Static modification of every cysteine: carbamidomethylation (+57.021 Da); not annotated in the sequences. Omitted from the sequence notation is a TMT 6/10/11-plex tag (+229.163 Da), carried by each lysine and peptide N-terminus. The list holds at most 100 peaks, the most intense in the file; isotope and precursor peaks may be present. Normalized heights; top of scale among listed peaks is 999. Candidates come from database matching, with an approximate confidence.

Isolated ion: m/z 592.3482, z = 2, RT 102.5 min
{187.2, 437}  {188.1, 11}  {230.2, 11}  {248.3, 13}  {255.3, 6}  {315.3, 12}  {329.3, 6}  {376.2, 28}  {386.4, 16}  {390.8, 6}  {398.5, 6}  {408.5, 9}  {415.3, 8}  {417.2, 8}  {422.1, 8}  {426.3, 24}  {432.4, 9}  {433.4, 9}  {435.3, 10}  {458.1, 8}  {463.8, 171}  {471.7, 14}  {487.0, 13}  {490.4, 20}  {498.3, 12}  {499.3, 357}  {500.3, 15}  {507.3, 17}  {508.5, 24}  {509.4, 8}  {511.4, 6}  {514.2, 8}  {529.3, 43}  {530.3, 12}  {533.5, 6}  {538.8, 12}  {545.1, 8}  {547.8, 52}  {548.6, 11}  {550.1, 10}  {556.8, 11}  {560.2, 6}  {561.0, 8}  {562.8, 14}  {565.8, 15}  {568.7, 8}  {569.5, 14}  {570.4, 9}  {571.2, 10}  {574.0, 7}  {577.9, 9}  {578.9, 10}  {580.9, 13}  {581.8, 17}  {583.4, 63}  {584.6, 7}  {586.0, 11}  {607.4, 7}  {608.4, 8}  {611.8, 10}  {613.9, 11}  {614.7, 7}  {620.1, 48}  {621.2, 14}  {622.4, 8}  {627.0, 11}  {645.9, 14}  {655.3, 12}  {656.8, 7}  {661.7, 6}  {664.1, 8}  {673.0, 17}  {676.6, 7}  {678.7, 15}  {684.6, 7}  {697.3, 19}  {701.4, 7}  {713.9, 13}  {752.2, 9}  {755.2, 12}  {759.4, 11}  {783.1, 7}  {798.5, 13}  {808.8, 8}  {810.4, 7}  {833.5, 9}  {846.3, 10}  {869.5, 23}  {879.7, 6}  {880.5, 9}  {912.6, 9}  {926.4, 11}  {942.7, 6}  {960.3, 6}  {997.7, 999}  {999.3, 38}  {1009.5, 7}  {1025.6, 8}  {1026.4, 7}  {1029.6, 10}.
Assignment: VSLPATAGAPA (0.99)
PTMs: only the fixed ones | Precursor error: +0.6 ppm | Intensity explained: 55% | Bonds covered: 4 of 10 | Protein's organism: Paratrimastix pyriformis | Stretches of unproven order: V1-L3, P4-A7, P10-A11
Ion assignments: y2 = 187.2; b8 2+ = 463.8; b3 = 529.3; b3 isotope = 530.3; precursor-H2O 2+ = 583.4; b7 = 869.5; b9 = 997.7

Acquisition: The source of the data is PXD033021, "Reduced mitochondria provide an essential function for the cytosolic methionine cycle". Source species: Paratrimastix pyriformis. The sample: material: cells; tmt channels: differential centrifugation subcellular fractions (LOPIT). Protease: trypsin. Tandem mass spectra were obtained on Orbitrap Fusion by means of CID fragmentation. Fragment masses are of low resolution, good to about 0.5 m/z.